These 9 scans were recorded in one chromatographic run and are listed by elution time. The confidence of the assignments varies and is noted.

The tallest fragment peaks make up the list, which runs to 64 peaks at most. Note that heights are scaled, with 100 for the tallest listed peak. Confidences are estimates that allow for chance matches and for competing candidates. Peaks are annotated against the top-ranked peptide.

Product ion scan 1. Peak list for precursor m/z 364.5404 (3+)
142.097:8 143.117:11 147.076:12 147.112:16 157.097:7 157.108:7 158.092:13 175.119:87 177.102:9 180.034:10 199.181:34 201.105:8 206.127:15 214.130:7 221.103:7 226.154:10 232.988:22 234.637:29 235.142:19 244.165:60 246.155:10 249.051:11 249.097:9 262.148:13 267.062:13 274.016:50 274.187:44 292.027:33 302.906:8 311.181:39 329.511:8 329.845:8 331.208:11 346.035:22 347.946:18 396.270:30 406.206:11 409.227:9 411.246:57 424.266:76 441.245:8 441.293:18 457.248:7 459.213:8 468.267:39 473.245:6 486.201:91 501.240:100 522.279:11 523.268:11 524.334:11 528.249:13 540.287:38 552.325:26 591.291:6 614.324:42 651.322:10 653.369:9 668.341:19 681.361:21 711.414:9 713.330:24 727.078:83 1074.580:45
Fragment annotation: 175.119: y1, 274.187: y2, 411.246: y3, 206.127: y3(2+), 540.287: y4, 668.341: y5, 214.130: b1, 311.181: b2, 424.266: b3, 552.325: b4, 681.361: b5, 157.108: y1-18, 158.092: y1-17, 522.279: y4-18, 651.322: y5-17, 396.270: a3, 653.369: a5
Putative peptide: (cam)-RPLQEHVR [probable]
PTMs: carbamidomethylation on the N-terminus | Precursor mass error: -0.2 ppm | Intensity explained: 33% | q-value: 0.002

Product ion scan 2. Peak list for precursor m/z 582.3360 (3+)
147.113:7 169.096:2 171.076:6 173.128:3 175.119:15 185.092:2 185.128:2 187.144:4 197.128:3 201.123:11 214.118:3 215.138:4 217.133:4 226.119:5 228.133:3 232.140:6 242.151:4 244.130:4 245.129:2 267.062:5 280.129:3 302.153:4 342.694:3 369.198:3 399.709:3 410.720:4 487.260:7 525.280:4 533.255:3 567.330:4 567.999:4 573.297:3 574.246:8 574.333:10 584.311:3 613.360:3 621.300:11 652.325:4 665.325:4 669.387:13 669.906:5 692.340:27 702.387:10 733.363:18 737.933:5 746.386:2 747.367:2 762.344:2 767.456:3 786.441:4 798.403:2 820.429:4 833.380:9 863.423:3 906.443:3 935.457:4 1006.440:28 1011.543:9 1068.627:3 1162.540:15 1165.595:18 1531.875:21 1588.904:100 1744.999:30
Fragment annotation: 175.119: y1, 574.333: y6, 702.387: y7, 1068.627: y11, 737.933: y14(2+), 1531.875: y15, 1588.904: y16, 214.118: b2, 342.694: y7-18(2+), 786.441: y16-17(2+), 1744.999: parent
Putative peptide: (cam)-VGGHLRPGIVQSGGVVR [outside chance]

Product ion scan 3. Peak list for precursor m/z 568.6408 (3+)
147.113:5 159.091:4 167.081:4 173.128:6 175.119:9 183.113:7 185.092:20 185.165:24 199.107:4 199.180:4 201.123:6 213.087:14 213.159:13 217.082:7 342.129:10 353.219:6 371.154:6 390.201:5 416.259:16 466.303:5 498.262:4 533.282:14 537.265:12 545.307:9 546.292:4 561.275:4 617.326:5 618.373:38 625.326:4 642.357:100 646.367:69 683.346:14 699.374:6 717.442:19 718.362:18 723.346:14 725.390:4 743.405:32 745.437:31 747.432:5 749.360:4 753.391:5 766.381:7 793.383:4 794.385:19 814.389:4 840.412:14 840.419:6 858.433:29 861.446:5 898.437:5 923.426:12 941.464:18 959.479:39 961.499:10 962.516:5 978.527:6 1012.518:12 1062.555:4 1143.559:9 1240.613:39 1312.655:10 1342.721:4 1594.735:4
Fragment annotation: 175.119: y1, 416.259: y3, 545.307: y4, 642.357: y5, 743.405: y6, 858.433: y7, 959.479: y8, 533.282: b5, 646.367: b6, 745.437: b7, 961.499: b9, 1062.555: b10, 625.326: y5-17, 725.390: y6-18, 840.419: y7-18, 941.464: y8-18, 618.373: a6, 717.442: a7, 173.128: internal-SI-28, 183.113: internal-SI-18, 185.165: internal-IV-28, 199.107: internal-TP, 201.123: internal-SI, 213.159: internal-IV, 217.082: internal-TD
Putative peptide: GR(me2)GFSIVTDTPELQR [probable]
PTMs: dimethylation on R2 | Precursor mass error: +0.2 ppm | Intensity explained: 61% | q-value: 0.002

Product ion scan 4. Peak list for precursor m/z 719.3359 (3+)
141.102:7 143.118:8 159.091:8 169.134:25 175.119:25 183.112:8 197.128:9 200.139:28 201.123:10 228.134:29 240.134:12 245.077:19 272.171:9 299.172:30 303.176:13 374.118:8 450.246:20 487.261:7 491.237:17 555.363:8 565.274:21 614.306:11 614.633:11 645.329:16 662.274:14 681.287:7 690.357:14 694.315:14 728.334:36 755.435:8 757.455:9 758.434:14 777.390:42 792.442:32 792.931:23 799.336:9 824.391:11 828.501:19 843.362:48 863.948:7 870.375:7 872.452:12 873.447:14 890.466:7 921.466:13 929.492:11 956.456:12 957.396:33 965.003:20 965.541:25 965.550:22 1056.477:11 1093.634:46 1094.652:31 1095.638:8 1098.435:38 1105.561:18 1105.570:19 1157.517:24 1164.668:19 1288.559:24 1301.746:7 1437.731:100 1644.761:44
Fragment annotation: 175.119: y1, 662.274: y5, 799.336: y6, 870.375: y7, 957.396: y8, 1056.477: y9, 1157.517: y10, 1288.559: y11, 694.315: y12(2+), 1644.761: y15, 956.456: y18(2+), 245.077: b2
Putative peptide: EDAPVGSLVMTVSAHDE(cam)DAR [outside chance]; else EDAPVGSLVMTVSAHDED(cam)AR [outside chance]; else EDAPVGSLVMTVSAHD(cam)EDAR [outside chance]

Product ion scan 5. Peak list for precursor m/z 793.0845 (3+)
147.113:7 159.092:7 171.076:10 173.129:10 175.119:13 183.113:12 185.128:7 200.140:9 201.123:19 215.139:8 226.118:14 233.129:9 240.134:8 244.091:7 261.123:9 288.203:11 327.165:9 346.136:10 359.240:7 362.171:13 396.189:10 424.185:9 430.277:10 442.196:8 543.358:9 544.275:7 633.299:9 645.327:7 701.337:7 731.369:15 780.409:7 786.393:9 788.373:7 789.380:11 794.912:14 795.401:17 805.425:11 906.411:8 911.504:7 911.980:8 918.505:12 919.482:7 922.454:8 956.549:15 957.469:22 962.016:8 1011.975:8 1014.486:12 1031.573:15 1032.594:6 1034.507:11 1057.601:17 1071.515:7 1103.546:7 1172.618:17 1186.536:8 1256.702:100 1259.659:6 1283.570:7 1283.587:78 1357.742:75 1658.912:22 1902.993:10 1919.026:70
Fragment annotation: 147.113: y1, 805.425: y6, 918.505: y7, 1256.702: y10, 1357.742: y11, 1658.912: y14, 1919.026: y16, 201.123: b2, 183.113: b2-18, 240.134: b3-18, 327.165: b4-18, 442.196: b5-17, 1103.546: b11-18, 173.129: a2, 226.118: internal-PQ, 233.129: internal-PY-28, 261.123: internal-PY, 346.136: internal-SGSN, 362.171: internal-PYT, 159.092: imm W
Putative peptide: LSGSNPYTTVTPQIINSK(me)WEK [favoured]; else LSGSNPYTTVTPQIINSKWE(me)K [outside chance]

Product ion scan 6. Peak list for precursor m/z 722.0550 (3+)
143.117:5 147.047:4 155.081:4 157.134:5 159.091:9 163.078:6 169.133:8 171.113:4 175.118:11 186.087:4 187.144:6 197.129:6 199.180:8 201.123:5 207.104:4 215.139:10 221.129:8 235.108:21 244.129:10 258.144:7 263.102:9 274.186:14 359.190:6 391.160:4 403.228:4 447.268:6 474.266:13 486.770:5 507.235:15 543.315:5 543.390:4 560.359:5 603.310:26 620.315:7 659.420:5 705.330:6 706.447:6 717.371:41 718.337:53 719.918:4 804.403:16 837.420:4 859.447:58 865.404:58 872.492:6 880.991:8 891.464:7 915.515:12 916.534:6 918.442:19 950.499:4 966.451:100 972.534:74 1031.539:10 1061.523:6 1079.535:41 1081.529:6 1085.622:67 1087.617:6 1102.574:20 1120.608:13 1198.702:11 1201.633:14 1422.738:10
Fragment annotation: 717.371: y7, 359.190: y7(2+), 859.447: y9, 972.534: y10, 486.770: y10(2+), 1085.622: y11, 543.315: y11(2+), 1198.702: y12, 201.123: b2, 966.451: b10, 1079.535: b11, 258.144: y2-18, 603.310: b6-18, 718.337: b7-17, 1061.523: b11-18, 143.117: internal-GI-28, 171.113: internal-GI
Putative peptide: VTFATTNSSGIILAALGGDVEK [probable]
PTMs: none | Precursor mass error: +0.4 ppm | Intensity explained: 53% | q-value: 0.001

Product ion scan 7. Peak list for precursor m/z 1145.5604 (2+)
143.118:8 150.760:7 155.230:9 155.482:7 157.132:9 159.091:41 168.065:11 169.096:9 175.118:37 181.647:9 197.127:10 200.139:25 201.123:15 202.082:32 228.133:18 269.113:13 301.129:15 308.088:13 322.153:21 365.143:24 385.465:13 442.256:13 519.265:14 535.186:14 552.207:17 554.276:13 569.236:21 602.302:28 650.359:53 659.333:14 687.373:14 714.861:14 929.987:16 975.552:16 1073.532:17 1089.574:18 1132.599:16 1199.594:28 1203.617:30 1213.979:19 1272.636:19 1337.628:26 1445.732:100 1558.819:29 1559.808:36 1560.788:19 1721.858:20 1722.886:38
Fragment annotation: 269.113: y2, 569.236: y4, 228.133: b2, 650.359: b6, 1089.574: b10, 1203.617: b11, 602.302: b11(2+), 1445.732: b13, 1558.819: b14, 1721.858: b15, 365.143: y3-18, 552.207: y4-17, 714.861: b13-17(2+), 200.139: a2, 169.096: internal-AP, 202.082: internal-NS, 301.129: internal-WN, 159.091: imm W
Putative peptide: NIITHAPNLDNIELYWNSY [probable]
PTMs: none | Precursor mass error: -0.2 ppm | Intensity explained: 50% | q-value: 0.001

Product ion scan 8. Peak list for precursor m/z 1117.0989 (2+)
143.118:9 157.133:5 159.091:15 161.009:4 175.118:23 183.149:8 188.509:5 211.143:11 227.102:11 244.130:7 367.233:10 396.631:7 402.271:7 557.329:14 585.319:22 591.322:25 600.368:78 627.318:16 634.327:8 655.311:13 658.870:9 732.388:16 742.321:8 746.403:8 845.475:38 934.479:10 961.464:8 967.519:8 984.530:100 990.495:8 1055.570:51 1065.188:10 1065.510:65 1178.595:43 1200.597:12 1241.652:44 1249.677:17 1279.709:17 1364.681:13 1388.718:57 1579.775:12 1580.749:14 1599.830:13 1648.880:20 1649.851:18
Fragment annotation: 600.368: y5, 984.530: y9, 1055.570: y10, 1241.652: y11, 1388.718: y12, 1648.880: y14, 585.319: b5, 732.388: b6, 845.475: b7, 1249.677: b10, 244.130: y2-18, 967.519: y9-17, 557.329: a5, 183.149: internal-PL-28, 211.143: internal-PL, 227.102: internal-PE, 159.091: imm W
Putative peptide: KEDLVFIFWAPESAPLKSK(fo) [outside chance]

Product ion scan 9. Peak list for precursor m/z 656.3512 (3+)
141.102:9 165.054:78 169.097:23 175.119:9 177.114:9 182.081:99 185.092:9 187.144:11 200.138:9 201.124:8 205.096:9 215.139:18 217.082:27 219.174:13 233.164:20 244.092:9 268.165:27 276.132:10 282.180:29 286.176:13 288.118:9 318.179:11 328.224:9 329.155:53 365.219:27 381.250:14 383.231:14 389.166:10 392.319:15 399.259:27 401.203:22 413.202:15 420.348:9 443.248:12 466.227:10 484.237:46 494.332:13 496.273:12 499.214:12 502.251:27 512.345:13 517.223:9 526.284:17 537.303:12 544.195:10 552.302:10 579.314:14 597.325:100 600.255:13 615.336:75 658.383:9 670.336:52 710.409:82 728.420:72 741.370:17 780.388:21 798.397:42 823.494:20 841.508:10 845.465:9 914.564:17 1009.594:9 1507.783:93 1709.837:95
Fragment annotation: 182.081: y1, 329.155: y2, 217.082: b2, 401.203: b4, 502.251: b5, 615.336: b6, 728.420: b7, 841.508: b8, 1009.594: b10, 484.237: b5-18, 597.325: b6-18, 710.409: b7-18, 823.494: b8-18, 244.092: internal-DAG, 268.165: internal-IAT-18, 282.180: internal-IPA, 286.176: internal-IAT, 288.118: internal-TAD, 328.224: internal-TLL, 383.231: internal-PAIT, 389.166: internal-TTAD, 399.259: internal-IATL
Putative peptide: TDIATLLIPAITTADAGFY [secure]
PTMs: none | Precursor mass error: +0.9 ppm | Intensity explained: 48% | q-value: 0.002

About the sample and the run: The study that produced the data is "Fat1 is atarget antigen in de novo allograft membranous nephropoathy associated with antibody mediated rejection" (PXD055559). Derived from Homo sapiens. Proteins were proteolysed with trypsin. MS instrument: Q Exactive.